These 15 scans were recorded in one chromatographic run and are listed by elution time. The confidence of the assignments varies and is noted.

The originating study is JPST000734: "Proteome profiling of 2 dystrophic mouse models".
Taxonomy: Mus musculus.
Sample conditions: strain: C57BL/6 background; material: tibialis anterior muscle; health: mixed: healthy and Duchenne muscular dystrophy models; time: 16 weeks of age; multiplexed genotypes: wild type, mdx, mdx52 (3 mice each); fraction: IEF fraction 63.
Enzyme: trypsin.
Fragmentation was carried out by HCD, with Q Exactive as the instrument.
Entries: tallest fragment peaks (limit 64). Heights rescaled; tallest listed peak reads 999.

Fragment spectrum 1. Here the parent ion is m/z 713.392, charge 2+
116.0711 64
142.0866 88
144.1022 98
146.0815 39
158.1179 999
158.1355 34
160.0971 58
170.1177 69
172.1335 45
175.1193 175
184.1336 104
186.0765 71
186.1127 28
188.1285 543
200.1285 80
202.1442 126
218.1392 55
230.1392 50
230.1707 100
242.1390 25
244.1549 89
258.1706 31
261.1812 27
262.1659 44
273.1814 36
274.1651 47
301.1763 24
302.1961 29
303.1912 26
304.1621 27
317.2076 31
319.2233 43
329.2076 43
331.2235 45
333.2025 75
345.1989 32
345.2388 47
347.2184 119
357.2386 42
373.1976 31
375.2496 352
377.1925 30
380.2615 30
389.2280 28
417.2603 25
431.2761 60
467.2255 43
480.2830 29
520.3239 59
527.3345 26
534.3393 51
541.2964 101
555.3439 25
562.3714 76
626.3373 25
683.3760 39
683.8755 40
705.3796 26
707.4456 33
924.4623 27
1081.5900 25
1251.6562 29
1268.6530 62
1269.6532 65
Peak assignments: 175.1193 y1+; 230.1707 cleaved tag; 304.1621 y2+; 345.1989 b1+; 467.2255 y3+; 480.2830 b4++; 541.2964 y6++; 626.3373 b6++; 1081.5900 y6+; 1251.6562 b6+
Possible identities:
1. [TMT6plex]-DK[TMT6plex]QEYER (80%)
2. something else (20%)

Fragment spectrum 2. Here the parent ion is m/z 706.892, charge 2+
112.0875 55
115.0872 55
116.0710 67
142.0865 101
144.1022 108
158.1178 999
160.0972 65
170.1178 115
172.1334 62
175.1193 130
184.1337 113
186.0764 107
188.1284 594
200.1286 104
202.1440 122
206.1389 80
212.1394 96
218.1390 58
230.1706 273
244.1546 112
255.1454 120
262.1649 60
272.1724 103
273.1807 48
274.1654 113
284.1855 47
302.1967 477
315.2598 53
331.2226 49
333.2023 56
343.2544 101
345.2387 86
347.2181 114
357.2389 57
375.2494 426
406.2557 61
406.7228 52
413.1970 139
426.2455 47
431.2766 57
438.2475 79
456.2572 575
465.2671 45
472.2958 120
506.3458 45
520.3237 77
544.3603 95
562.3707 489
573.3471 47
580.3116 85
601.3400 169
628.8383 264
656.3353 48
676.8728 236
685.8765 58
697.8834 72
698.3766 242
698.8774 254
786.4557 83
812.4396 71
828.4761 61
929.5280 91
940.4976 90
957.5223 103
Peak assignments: 112.0875 R-NH3 immonium; 175.1193 y1+; 230.1706 cleaved tag; 255.1454 y2-NH3+; 272.1724 y2+; 315.2598 a1+; 343.2544 b1+; 406.7228 y7++; 438.2475 y4-H2O+; 456.2572 y4+; 472.2958 b2+; 573.3471 a3+; 601.3400 b3+; 697.8834 precursor-H2O++; 698.3766 precursor-NH3++; 698.8774 precursor-NH3++ M+1; 812.4396 y7+; 828.4761 b5+; 929.5280 a6+; 940.4976 b6-NH3+; 957.5223 b6+
Possible identities:
1. [TMT6plex]-LEEAREPSPR (99%)

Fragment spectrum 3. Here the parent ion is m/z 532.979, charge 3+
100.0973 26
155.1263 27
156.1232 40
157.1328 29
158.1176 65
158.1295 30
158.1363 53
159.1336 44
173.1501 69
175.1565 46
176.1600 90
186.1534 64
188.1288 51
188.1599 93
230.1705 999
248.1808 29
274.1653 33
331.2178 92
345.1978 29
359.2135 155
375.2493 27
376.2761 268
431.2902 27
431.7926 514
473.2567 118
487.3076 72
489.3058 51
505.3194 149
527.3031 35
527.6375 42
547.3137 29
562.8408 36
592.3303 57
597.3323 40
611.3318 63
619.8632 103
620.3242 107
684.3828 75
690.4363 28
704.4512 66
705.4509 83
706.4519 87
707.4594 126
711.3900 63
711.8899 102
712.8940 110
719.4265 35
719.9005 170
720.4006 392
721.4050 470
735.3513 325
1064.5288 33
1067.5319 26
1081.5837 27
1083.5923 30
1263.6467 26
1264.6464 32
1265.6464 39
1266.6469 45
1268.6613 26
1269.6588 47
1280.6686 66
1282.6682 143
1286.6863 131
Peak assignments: 230.1705 cleaved tag; 331.2178 a1+; 359.2135 b1+; 376.2761 y1+; 431.7926 y3++; 473.2567 b2+; 487.3076 y2-H2O+; 489.3058 y4++; 505.3194 y2+; 527.3031 precursor-NH3+++; 527.6375 precursor-NH3+++ M+1; 562.8408 y5++; 592.3303 a3+; 611.3318 b6++; 619.8632 y6++; 620.3242 b3+; 735.3513 b4+
Possible identities:
1. [TMT6plex]-ENFDK[TMT6plex]EK[TMT6plex] (99%)

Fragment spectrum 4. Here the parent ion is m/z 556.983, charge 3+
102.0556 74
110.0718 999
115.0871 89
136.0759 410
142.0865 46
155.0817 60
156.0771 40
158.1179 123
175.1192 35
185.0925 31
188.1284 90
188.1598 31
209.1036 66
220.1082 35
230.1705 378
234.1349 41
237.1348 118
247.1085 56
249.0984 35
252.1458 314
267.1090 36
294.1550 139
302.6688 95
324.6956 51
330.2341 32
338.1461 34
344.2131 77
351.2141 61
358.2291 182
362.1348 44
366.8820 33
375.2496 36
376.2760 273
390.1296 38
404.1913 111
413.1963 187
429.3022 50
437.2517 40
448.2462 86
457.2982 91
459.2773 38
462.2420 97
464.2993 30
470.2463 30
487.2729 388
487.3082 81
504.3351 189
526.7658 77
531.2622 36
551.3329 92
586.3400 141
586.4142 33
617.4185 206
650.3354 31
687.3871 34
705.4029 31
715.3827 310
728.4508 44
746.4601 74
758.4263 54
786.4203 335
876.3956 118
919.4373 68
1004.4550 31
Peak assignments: 102.0556 E immonium; 110.0718 H immonium; 209.1036 int AH; 230.1705 cleaved tag; 249.0984 int HE-H2O; 267.1090 int HE; 338.1461 int EAH; 344.2131 b1+; 376.2760 y1+; 429.3022 a2+; 457.2982 b2+; 462.2420 b6++; 487.3082 y2-NH3+; 504.3351 y2+; 526.7658 b7++; 586.3400 b3+; 617.4185 y3+; 687.3871 a4+; 715.3827 b4+; 728.4508 y4-H2O+; 746.4601 y4+; 758.4263 a5+; 786.4203 b5+
Possible identities:
1. [TMT6plex]-NIEEAHEIQK[TMT6plex] (99%)

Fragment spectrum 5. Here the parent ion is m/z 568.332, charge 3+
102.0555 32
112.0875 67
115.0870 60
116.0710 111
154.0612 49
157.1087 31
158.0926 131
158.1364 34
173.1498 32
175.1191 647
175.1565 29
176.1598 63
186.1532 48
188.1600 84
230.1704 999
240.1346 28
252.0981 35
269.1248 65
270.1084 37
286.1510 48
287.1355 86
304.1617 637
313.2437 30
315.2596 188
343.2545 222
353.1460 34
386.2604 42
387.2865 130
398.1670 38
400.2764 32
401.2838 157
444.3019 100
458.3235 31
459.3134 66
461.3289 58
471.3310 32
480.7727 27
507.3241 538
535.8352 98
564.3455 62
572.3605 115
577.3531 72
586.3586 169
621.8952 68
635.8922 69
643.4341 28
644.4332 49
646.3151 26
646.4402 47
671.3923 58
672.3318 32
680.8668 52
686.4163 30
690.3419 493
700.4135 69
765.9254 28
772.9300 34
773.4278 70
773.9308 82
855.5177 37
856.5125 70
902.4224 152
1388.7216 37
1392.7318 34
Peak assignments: 102.0555 E immonium; 112.0875 R-NH3 immonium; 157.1087 y1-H2O+; 158.0926 y1-NH3+; 175.1191 y1+; 230.1704 cleaved tag; 270.1084 int PDG; 286.1510 y2-H2O+; 287.1355 y2-NH3+; 304.1617 y2+; 315.2596 a1+; 343.2545 b1+; 401.2838 b3++; 444.3019 b2+; 459.3134 int TK[TMT6plex]; 507.3241 b5++; 535.8352 b6++; 577.3531 b7-H2O++; 586.3586 b7++; 635.8922 b8++; 671.3923 int TK[TMT6plex]PD; 672.3318 y6-H2O+; 680.8668 y10++; 690.3419 y6+; 700.4135 b9++; 902.4224 y8+
Possible identities:
1. [TMT6plex]-ITK[TMT6plex]PDGTVEER (99%)

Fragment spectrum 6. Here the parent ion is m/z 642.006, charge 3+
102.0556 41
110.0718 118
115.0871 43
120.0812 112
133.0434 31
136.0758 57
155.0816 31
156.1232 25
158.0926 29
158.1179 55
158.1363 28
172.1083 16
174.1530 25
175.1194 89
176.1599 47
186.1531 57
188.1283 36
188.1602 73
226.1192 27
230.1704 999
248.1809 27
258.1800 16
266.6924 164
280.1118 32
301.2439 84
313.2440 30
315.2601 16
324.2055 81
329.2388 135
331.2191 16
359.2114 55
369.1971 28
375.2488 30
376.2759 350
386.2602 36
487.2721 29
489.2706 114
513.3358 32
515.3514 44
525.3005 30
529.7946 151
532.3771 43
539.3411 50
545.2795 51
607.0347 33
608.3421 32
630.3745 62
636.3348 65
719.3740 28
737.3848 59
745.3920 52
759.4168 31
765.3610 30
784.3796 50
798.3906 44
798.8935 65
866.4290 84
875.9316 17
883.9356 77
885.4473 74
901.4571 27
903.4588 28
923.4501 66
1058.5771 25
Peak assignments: 102.0556 E immonium; 120.0812 F immonium; 133.0434 C(cam) immonium; 230.1704 cleaved tag; 258.1800 y2-NH3++; 266.6924 y2++; 301.2439 a1+; 324.2055 y3++; 329.2388 b1+; 376.2759 y1+; 489.2706 b2+; 515.3514 y2-NH3+; 529.7946 y7++; 532.3771 y2+; 608.3421 a3+; 630.3745 y3-NH3+; 636.3348 b3+; 719.3740 b4-H2O+; 737.3848 b4+; 759.4168 y4-NH3+; 798.3906 y11++; 798.8935 y11++ M+1; 866.4290 b5+; 923.4501 b6+; 1058.5771 y7+
Possible identities:
1. [TMT6plex]-VC[Carbamidomethyl]FTEGPQEDRK[TMT6plex] (99%)

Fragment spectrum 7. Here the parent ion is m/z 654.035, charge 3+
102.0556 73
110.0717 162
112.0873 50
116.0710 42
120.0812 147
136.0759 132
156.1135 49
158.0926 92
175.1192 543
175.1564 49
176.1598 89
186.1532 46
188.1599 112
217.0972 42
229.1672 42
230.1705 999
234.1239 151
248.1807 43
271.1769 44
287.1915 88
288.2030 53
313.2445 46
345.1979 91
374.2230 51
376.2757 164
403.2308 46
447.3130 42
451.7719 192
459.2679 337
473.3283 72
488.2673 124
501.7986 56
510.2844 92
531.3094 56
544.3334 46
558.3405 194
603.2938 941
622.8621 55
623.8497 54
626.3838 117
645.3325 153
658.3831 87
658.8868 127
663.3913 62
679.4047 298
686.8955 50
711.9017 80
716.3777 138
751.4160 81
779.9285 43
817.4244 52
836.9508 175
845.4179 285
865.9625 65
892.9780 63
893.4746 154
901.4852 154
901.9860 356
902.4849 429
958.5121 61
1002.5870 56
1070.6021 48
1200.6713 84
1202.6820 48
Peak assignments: 102.0556 E immonium; 112.0873 R-NH3 immonium; 158.0926 y1-NH3+; 175.1192 y1+; 230.1705 cleaved tag; 271.1769 y2-NH3+; 287.1915 b1+; 288.2030 y2+; 374.2230 b2+; 459.2679 y4+; 488.2673 b3+; 501.7986 y7++; 544.3334 int K[TMT6plex]GE; 558.3405 y8++; 603.2938 b4+; 622.8621 y9++; 645.3325 y6+; 658.3831 b8++; 658.8868 b8++ M+1; 679.4047 y10++; 686.8955 b9++; 716.3777 b5+; 751.4160 b10++; 779.9285 b11++; 817.4244 a6+; 836.9508 b12++; 845.4179 b6+; 958.5121 b7+; 1002.5870 y7+
Possible identities:
1. [TMT6plex]-GSNDLEIK[TMT6plex]GEGNIR (99%)

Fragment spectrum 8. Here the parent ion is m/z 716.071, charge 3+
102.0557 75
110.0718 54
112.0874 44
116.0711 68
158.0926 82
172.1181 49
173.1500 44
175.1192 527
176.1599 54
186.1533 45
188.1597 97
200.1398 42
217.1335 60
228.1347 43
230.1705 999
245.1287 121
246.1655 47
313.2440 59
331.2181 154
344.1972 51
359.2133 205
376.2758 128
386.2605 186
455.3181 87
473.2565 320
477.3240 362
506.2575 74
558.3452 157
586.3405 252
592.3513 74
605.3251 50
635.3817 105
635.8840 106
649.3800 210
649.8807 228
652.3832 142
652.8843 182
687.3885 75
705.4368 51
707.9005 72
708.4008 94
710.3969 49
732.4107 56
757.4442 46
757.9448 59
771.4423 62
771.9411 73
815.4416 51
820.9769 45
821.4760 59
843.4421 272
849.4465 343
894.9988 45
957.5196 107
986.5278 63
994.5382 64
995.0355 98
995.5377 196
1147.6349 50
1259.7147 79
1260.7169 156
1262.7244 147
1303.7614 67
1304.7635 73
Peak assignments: 102.0557 E immonium; 112.0874 R-NH3 immonium; 158.0926 y1-NH3+; 175.1192 y1+; 230.1705 cleaved tag; 331.2181 a1+; 344.1972 int PFV; 359.2133 b1+; 473.2565 b2+; 506.2575 y4+; 558.3452 a3+; 586.3405 b3+; 605.3251 y5+; 649.3800 b7++; 649.8807 b7++ M+1; 652.3832 y9++; 652.8843 y9++ M+1; 707.9005 y10-NH3++; 708.4008 y10-NH3++ M+1; 710.3969 precursor-NH3+++; 771.4423 b9++; 771.9411 b9++ M+1; 815.4416 a5+; 820.9769 b10++; 821.4760 b10++ M+1; 843.4421 b5+; 849.4465 y7+; 1303.7614 y9+; 1304.7635 y9+ M+1
Possible identities:
1. [TMT6plex]-ENLEQPK[TMT6plex]PFVTTER (99%)

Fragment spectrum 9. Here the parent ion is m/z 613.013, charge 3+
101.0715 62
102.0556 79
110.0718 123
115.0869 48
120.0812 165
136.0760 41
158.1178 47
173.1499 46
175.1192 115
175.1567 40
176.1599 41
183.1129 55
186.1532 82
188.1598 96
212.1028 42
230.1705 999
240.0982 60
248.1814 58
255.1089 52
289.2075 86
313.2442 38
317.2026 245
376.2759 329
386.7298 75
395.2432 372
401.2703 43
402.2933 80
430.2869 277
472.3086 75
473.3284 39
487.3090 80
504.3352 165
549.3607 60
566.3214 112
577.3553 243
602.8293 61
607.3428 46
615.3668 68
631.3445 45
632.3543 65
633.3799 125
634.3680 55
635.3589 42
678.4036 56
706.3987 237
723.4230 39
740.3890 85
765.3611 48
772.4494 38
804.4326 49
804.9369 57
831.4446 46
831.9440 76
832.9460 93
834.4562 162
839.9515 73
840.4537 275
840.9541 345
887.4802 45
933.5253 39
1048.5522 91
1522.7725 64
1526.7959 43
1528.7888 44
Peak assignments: 101.0715 Q immonium; 102.0556 E immonium; 120.0812 F immonium; 230.1705 cleaved tag; 289.2075 a1+; 317.2026 b1+; 376.2759 y1+; 386.7298 y4-NH3++; 395.2432 y4++; 402.2933 a2+; 430.2869 b2+; 487.3090 y2-NH3+; 504.3352 y2+; 549.3607 a3+; 566.3214 y7++; 577.3553 b3+; 602.8293 b8++; 607.3428 precursor-NH3+++; 615.3668 y3-H2O+; 633.3799 y3+; 678.4036 a4+; 706.3987 b4+; 772.4494 y4-NH3+; 834.4562 b5+; 887.4802 y5-NH3+; 933.5253 b6+; 1048.5522 b7+
Possible identities:
1. [TMT6plex]-SLFEQVDREQK[TMT6plex] (99%)

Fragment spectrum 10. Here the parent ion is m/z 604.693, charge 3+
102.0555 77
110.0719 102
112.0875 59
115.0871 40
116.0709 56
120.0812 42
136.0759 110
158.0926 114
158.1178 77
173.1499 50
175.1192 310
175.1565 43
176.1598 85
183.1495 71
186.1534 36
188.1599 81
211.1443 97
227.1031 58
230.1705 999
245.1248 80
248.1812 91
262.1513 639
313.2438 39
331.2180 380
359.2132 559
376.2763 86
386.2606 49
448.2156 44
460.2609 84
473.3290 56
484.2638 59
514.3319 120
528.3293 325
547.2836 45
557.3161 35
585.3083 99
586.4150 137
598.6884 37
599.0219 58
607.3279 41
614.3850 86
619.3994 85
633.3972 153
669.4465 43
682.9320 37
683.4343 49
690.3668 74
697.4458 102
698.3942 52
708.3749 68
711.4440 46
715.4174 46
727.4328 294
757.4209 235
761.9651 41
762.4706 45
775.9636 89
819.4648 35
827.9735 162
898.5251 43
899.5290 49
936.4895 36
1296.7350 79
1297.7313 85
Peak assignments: 102.0555 E immonium; 112.0875 R-NH3 immonium; 158.0926 y1-NH3+; 175.1192 y1+; 183.1495 int PL-CO; 211.1443 int PL; 227.1031 int PE; 230.1705 cleaved tag; 245.1248 y2-NH3+; 262.1513 y2+; 331.2180 a1+; 359.2132 b1+; 448.2156 y4+; 528.3293 b5++; 547.2836 y5+; 557.3161 a3+; 585.3083 b3+; 598.6884 precursor-H2O+++; 599.0219 precursor-NH3+++; 614.3850 y9++; 633.3972 b7++; 682.9320 b8++; 683.4343 b8++ M+1; 697.4458 int PELK[TMT6plex]; 698.3942 b4+; 711.4440 b9++; 727.4328 y11++; 757.4209 y7+; 775.9636 b10++
Possible identities:
1. [TMT6plex]-EPELK[TMT6plex]PLVGESR (99%)

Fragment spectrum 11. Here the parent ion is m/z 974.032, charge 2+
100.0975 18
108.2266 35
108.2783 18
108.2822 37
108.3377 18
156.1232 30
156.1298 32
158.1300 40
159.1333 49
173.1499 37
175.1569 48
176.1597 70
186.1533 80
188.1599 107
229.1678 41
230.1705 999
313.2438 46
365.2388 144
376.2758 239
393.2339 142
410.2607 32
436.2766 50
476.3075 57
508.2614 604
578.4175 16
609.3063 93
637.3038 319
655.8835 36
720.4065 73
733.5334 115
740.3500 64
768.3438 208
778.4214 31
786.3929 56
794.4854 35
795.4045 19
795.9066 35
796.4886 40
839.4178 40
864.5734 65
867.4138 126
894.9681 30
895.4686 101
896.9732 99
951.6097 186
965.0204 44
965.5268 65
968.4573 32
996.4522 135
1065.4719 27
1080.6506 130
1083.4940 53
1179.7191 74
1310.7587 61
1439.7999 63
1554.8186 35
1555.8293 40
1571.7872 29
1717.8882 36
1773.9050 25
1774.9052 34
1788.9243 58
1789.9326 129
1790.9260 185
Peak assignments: 230.1705 cleaved tag; 365.2388 a1+; 376.2758 y1+; 393.2339 b1+; 508.2614 b2+; 609.3063 a3+; 637.3038 b3+; 655.8835 y7++; 720.4065 y8++; 733.5334 y2+; 740.3500 a4+; 768.3438 b4+; 786.3929 b9++; 839.4178 a5+; 864.5734 y3+; 867.4138 b5+; 951.6097 y4+; 965.0204 precursor-H2O++; 965.5268 precursor-NH3++; 968.4573 a6+; 996.4522 b6+; 1065.4719 b7-H2O+; 1080.6506 y5+; 1083.4940 b7+; 1179.7191 y6+; 1310.7587 y7+; 1439.7999 y8+; 1554.8186 y9+; 1555.8293 y9+ M+1; 1571.7872 b9+
Possible identities:
1. [TMT6plex]-YDEMVESMK[TMT6plex]K[TMT6plex] (99%)

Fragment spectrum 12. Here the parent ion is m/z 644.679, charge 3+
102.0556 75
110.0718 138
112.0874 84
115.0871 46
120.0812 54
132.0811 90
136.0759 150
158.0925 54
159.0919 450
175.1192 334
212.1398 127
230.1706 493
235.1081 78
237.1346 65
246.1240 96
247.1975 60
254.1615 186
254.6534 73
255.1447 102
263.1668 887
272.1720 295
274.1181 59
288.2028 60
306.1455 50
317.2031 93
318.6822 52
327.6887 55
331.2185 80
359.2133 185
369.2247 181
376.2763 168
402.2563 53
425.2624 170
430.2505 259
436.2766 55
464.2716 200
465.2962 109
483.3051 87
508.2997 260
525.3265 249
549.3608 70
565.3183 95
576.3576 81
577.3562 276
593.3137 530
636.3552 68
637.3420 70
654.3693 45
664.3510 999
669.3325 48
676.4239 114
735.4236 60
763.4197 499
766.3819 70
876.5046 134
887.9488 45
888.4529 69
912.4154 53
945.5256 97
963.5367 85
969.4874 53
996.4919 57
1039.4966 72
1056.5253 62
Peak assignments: 102.0556 E immonium; 112.0874 R-NH3 immonium; 136.0759 Y immonium; 158.0925 y1-NH3+; 159.0919 W immonium; 175.1192 y1+; 230.1706 cleaved tag; 235.1081 int AY; 246.1240 int SW-CO; 254.1615 y2-H2O+; 254.6534 y4-NH3++; 255.1447 y2-NH3+; 263.1668 y4++; 272.1720 y2+; 274.1181 int SW; 306.1455 int AYA; 318.6822 y5-H2O++; 327.6887 y5++; 331.2185 a1+; 359.2133 b1+; 402.2563 a2+; 430.2505 b2+; 508.2997 y4-NH3+; 525.3265 y4+; 565.3183 a3+; 593.3137 b3+; 636.3552 y5-H2O+; 637.3420 y5-NH3+; 654.3693 y5+; 664.3510 b4+; 735.4236 a5+; 763.4197 b5+; 766.3819 y6-NH3+; 876.5046 b6+; 945.5256 b7-H2O+; 963.5367 b7+; 969.4874 y7+; 1039.4966 y8-NH3+; 1056.5253 y8+
Possible identities:
1. [TMT6plex]-EAYAVLSWEEPRPR (99%)

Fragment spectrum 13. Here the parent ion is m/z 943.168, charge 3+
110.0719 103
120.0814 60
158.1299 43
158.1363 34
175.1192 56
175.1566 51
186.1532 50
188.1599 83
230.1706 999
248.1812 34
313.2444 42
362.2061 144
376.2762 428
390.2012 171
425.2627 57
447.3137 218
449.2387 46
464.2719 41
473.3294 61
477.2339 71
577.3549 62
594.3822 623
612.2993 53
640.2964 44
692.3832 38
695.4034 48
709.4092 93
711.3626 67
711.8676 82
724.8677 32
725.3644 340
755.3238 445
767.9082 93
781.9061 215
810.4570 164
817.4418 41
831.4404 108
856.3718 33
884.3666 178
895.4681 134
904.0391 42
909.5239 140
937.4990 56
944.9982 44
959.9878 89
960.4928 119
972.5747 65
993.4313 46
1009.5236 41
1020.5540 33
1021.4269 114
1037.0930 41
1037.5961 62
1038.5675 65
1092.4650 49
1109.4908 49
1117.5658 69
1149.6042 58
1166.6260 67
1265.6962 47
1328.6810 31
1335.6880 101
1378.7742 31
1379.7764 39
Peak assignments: 110.0719 H immonium; 120.0814 F immonium; 230.1706 cleaved tag; 362.2061 a1+; 376.2762 y1+; 390.2012 b1+; 447.3137 y2+; 449.2387 a2+; 477.2339 b2+; 577.3549 y3-NH3+; 594.3822 y3+; 612.2993 a3+; 640.2964 b3+; 692.3832 y4-NH3+; 695.4034 int EHAK[TMT6plex]; 709.4092 y4+; 725.3644 b8++; 755.3238 b4+; 781.9061 b9++; 810.4570 y5+; 831.4404 b10++; 856.3718 a5+; 884.3666 b5+; 895.4681 b11++; 904.0391 y12++; 909.5239 y6+; 937.4990 precursor-NH3+++; 959.9878 b12++; 960.4928 b12++ M+1; 972.5747 y13++; 993.4313 a6+; 1009.5236 b13++; 1020.5540 y7-H2O+; 1021.4269 b6+; 1037.0930 y14++; 1037.5961 y14++ M+1; 1038.5675 y7+; 1092.4650 b7+; 1117.5658 b15++; 1149.6042 y8-NH3+; 1166.6260 y8+; 1265.6962 y9+; 1378.7742 y10+; 1379.7764 y10+ M+1
Possible identities:
1. [TMT6plex]-C[Carbamidomethyl]SYDEHAK[TMT6plex]LVQEVTDFAK[TMT6plex] (99%)

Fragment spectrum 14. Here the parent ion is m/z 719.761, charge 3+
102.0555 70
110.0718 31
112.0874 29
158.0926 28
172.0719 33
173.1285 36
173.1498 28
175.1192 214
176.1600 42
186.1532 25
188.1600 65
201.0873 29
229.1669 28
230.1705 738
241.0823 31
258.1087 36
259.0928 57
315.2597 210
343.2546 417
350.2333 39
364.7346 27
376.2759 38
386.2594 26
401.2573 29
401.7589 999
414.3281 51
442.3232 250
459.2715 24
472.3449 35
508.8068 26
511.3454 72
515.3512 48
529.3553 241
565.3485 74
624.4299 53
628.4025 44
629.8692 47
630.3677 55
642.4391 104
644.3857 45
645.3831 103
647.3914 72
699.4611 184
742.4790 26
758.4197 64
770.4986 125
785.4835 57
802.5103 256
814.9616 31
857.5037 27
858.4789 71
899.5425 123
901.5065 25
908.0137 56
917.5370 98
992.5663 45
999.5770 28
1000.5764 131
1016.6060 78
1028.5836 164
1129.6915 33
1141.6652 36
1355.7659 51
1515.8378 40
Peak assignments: 110.0718 H immonium; 230.1705 cleaved tag; 376.2759 y1+; 386.2594 b2+; 508.8068 y6++; 529.3553 y3-NH3+; 565.3485 y7++; 699.4611 b5+; 999.5770 y6-NH3+; 1016.6060 y6+; 1028.5836 b8+; 1129.6915 y7+; 1141.6652 b9+
Possible identities:
1. [TMT6plex]-VGSLLSQNIHFWIGK[TMT6plex] (85%)
2. something else (15%)

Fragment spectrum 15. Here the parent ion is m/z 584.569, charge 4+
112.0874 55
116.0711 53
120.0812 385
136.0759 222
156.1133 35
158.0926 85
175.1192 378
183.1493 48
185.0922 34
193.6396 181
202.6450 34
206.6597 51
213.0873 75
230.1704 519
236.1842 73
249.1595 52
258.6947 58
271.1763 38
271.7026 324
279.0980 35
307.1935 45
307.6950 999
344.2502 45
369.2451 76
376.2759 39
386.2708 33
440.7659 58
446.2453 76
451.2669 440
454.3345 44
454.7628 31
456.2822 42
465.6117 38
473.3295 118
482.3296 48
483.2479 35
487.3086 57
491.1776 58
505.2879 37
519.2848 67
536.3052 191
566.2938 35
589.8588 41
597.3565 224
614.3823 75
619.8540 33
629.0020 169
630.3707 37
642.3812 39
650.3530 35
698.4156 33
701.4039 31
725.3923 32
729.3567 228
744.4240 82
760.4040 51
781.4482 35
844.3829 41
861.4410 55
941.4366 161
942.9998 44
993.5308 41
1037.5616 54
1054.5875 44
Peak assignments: 112.0874 R-NH3 immonium; 120.0812 F immonium; 136.0759 Y immonium; 158.0926 y1-NH3+; 175.1192 y1+; 185.0922 int PD-CO; 193.6396 b1++; 213.0873 int PD; 230.1704 cleaved tag; 271.1763 y2-NH3+; 279.0980 int DY; 307.6950 b3++; 386.2708 b1+; 446.2453 b5-NH3++; 451.2669 y3+; 454.7628 b5++; 465.6117 b7+++; 482.3296 b2-NH3+; 487.3086 int EK[TMT6plex]; 491.1776 int PDYD; 519.2848 b6++; 536.3052 b9+++; 566.2938 y4+; 597.3565 b3-NH3+; 614.3823 b3+; 629.0020 b11+++; 729.3567 y5+; 744.4240 b4-NH3+; 781.4482 int FFEK[TMT6plex]; 844.3829 y6+; 861.4410 y11++; 941.4366 y7+; 942.9998 b11++; 1037.5616 b6+
Possible identities:
1. [TMT6plex]-RLDFFEK[TMT6plex]PDYDYLR (99%)